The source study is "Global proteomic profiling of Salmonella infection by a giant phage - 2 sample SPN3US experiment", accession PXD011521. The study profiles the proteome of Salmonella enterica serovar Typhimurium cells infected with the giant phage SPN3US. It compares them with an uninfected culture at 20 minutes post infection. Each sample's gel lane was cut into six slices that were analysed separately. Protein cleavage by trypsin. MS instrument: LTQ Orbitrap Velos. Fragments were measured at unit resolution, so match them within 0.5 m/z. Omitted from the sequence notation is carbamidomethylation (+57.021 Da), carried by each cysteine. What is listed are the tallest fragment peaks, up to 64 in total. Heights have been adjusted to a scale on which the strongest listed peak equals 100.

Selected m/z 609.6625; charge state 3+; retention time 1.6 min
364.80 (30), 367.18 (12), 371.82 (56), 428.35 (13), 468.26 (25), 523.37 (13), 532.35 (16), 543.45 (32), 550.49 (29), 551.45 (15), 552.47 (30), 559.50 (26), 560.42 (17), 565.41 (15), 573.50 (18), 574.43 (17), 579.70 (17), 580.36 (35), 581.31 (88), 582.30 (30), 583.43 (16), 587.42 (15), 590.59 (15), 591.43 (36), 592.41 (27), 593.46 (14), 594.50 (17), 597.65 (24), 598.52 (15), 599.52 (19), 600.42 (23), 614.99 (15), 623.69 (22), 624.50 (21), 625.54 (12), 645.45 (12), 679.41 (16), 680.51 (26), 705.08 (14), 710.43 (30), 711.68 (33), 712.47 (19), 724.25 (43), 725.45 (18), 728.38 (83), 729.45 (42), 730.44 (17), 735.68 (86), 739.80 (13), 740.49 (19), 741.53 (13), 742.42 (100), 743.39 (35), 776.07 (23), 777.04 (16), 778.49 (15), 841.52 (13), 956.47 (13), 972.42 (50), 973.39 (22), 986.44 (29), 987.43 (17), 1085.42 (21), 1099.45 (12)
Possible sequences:
  VGDPVIEFDLPLLE[Methyl]EK - low, 50%
  VGDPVIEFDLPLLEE[Methyl]K - very low, 35%
Too few site-determining ions to place the modification firmly.
Measured neutral mass: 1825.966 Da
Peak identities (top candidate): 371.82 is y6++, 428.35 is y7++, 468.26 is b5, 532.35 is y4, 543.45 is b10++, 559.50 is y9++, 581.31 is b6, 582.30 is b6 isotope, 645.45 is y5, 680.51 is y11++, 705.08 is b13++, 710.43 is b7, 742.42 is y6, 743.39 is y6 isotope, 778.49 is y13++, 972.42 is b9, 973.39 is b9 isotope